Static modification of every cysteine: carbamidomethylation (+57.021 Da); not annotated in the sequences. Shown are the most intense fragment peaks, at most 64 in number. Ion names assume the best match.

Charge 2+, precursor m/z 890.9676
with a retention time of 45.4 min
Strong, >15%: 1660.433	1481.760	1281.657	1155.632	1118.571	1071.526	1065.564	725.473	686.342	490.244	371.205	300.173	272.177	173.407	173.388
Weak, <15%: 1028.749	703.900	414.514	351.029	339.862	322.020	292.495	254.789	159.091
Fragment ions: 725.473 y6, 1281.657 y10, 1481.760 y12 +SL, 300.173 b2 +WI, 272.177 a2, 159.091 Imm-W
Call: WISLYYDDPIQIVR
Match probability: 85%
Mods: none | Formula: C85H125N19O23 | Precursor mass error: +0.6 ppm | Intensity explained: 24% | Bond coverage: 3 of 13 | Protein: alanine--glyoxylate transaminase (davT2, A0A0D8FY66) | Residues: 16-29 | Protein's organism: Ferrimicrobium acidiphilum | Termini: one end was not made by the enzyme

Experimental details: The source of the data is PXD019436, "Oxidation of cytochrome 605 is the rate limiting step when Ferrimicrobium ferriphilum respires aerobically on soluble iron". Species: Ferrimicrobium acidiphilum DSM 19497. Sample conditions: run type: fraction series; strain: DSM 19497; material: cells; fraction: basic reverse phase fraction 03. The proteins were cleaved with trypsin. The fragmentation method was HCD, and the measurements were made on Orbitrap Fusion.